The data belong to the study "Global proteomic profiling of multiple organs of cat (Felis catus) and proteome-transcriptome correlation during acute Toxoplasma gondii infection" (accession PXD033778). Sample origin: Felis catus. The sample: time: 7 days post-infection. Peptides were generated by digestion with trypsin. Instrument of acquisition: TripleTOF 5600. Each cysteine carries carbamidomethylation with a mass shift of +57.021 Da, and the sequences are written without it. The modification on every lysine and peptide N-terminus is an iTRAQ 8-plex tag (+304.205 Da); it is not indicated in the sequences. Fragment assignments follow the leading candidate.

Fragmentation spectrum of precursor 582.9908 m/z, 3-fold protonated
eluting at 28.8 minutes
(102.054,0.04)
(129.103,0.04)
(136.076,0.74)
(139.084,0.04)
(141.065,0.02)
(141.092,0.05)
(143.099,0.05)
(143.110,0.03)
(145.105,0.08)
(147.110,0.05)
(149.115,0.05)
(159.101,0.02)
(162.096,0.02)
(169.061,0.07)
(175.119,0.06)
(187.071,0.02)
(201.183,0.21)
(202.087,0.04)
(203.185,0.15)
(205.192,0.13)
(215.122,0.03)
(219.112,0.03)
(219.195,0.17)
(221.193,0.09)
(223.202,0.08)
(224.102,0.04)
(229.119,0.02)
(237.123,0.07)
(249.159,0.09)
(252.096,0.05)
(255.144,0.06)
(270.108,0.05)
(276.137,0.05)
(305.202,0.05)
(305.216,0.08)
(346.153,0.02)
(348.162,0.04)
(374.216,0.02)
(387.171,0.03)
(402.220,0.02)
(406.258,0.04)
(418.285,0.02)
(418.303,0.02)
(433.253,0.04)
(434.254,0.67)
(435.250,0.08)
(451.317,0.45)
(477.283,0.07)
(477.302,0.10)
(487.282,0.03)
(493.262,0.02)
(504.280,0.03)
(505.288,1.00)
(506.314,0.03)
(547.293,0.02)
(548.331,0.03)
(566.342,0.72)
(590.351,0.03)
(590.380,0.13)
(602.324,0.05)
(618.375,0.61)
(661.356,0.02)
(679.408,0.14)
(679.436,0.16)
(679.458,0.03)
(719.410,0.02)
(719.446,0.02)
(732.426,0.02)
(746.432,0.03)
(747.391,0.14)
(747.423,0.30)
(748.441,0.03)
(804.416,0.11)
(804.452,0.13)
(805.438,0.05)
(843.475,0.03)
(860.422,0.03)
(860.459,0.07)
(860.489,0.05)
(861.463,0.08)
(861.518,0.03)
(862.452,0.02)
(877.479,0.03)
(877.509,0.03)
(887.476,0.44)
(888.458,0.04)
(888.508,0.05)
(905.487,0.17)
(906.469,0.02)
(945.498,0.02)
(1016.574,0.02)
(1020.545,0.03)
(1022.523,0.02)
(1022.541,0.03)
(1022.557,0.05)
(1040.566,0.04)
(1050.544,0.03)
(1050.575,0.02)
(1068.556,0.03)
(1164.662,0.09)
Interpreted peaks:
mz,ion
102.05,imm E
136.08,imm Y
169.06,int(EG-H2O)
187.07,int(EG)
229.12,int(ID)
406.26,a1
434.25,b1
451.32,y1
477.30,a2
487.28,b2-H2O
505.29,b2
548.33,y2-H2O
566.34,y2
590.38,a3
618.38,b3
679.44,y3
747.42,b4
804.45,b5
887.48,b6-H2O
905.49,b6
1050.54,b7-H2O
1068.56,b7
Likeliest peptide: EAIEGTYIDK
Conf.: high
Modified residues: only the fixed ones
Elemental formula: C64[13C]14H127N17[15N]2O25
Calculated monoisotopic mass: 1745.9661 Da
Precursor error: -8.9 ppm
Share of listed intensity explained: 60%
Bond coverage: 9 of 9
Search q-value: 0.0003
Protein: Small ribosomal subunit protein uS17 (RPS11, A0ABI8AHD1)
Residues: 49-58
Order taken from the database: none